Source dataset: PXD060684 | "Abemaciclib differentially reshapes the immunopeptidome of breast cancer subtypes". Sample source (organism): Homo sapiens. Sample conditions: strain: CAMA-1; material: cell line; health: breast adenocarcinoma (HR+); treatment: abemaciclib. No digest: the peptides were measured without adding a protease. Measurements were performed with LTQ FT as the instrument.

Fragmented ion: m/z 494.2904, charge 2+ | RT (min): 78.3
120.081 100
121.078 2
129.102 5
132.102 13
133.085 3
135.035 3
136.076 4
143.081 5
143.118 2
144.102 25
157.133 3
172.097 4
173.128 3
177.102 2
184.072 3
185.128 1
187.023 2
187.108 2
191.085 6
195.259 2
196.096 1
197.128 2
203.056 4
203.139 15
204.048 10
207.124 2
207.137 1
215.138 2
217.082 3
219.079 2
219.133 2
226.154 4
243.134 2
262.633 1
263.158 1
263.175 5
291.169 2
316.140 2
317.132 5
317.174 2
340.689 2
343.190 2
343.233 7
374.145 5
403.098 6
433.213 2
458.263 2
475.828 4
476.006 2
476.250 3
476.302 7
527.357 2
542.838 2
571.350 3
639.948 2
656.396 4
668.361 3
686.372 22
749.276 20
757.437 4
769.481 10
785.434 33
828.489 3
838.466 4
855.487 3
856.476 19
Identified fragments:
132.10 → y1
185.13 → y2-H2O
197.13 → b2-H2O
203.14 → y2
215.14 → b2
343.23 → b3
458.26 → b4
668.36 → b6-H2O
686.37 → b6
785.43 → b7
838.47 → b8-H2O
856.48 → b8
Best hit: TLKDLDVAL
Match probability: 0.98
Could also be: none found
PTMs: none; Formula: C44H78N10O15; Precursor mass error: +1.5 ppm; Matched intensity: 28%; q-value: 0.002; Protein: Deoxyribonuclease TATDN3 (TATDN3, Q17R31); Position in protein: 84-92; Observed mass: 986.566 Da; Order taken from the database: T1-L2, L5-D6